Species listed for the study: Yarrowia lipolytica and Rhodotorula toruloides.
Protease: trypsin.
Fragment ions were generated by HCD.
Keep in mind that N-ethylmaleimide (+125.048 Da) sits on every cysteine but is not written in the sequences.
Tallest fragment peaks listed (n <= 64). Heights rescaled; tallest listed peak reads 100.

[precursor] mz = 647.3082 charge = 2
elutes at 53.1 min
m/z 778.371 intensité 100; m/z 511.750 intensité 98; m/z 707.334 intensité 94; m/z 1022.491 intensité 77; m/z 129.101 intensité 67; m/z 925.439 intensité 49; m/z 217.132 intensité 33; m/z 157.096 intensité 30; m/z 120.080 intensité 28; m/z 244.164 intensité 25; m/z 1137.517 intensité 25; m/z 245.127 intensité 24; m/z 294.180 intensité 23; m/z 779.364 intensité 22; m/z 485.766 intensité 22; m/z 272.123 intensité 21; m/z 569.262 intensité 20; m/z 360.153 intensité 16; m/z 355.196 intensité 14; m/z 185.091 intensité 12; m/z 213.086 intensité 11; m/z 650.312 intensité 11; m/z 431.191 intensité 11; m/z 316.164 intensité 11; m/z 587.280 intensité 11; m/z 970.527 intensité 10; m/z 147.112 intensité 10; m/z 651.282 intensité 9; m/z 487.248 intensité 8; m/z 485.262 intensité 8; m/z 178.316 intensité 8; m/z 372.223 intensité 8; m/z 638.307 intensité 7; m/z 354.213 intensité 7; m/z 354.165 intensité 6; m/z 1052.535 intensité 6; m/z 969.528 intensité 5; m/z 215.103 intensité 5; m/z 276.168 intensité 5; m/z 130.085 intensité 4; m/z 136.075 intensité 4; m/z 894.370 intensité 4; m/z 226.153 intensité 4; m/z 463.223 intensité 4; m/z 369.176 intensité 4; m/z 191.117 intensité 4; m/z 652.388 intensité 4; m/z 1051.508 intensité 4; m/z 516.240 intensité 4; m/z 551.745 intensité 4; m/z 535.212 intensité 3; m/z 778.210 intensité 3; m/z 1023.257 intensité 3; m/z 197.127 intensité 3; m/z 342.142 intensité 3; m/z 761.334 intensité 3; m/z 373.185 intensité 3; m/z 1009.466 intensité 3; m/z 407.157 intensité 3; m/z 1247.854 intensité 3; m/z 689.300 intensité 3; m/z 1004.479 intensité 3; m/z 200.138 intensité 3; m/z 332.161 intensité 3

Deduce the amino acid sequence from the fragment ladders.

Precursor record: m/z 647.3082 | charge 2+ | neutral mass 1292.602 Da.

From a start of water plus a proton (19.018), the y ions read from the C-terminal end:
y1 147.112: +128.094 = K
y2 244.164: +97.052 = P
y3 372.223: +128.059 = Q
y4 487.248: +115.025 = D
y5 650.312: +163.064 = Y
y6 707.334: +57.022 = G
y7 778.371: +71.037 = A
y8 925.439: +147.068 = F
y9 1022.491: +97.052 = P
y10 1137.517: +115.026 = D
Beyond the last y ion, up to the whole peptide (MH+): 156.09 = possibly R, or G + V

b ladder, read from the N-terminal end, beginning with a proton (1.007):
b 157.096: +156.089 = possibly R, or G + V
b 272.123: +115.027 = D
b 369.176: +97.053 = P
b 516.240: +147.064 = F
b 587.280: +71.040 = A

Result: [156.089]DPFAGYDQPK, incomplete where a mass is shown.

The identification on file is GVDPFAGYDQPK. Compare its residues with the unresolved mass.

GV accounts for the 156.089 gap (calc. 156.090).
Total: 1292.604 Da calculated, 1292.602 Da from the precursor.

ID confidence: almost certain
Identified fragments:
| m/z | ion |
|---|---|
| 120.08 | imm(F) |
| 129.10 | a(2)+ |
| 130.09 | y(1)-NH3+ |
| 136.08 | imm(Y) |
| 147.11 | y(1)+ |
| 157.10 | b(2)+ |
| 185.09 | int. DP-CO |
| 213.09 | int. DP |
| 215.10 | int. VD |
| 217.13 | int. PF-CO |
| 226.15 | y(2)-H2O+ |
| 244.16 | y(2)+ |
| 245.13 | int. PF |
| 272.12 | b(3)+ |
| 316.16 | int. PFA |
| 354.21 | y(3)-H2O+ |
| 355.20 | y(3)-NH3+ |
| 360.15 | int. DPF |
| 369.18 | b(4)+ |
| 372.22 | y(3)+ |
| 373.19 | int. PFAG |
| 407.16 | int. YDQ |
| 431.19 | int. DPFA |
| 463.22 | y(8)++ |
| 487.25 | y(4)+ |
| 511.75 | y(9)++ |
| 516.24 | b(5)+ |
| 569.26 | y(10)++ |
| 587.28 | b(6)+ |
| 638.31 | p-H2O++ |
| 650.31 | y(5)+ |
| 707.33 | y(6)+ |
| 778.37 | y(7)+ |
| 925.44 | y(8)+ |
| 1004.48 | y(9)-H2O+ |
| 1022.49 | y(9)+ |
| 1137.52 | y(10)+ |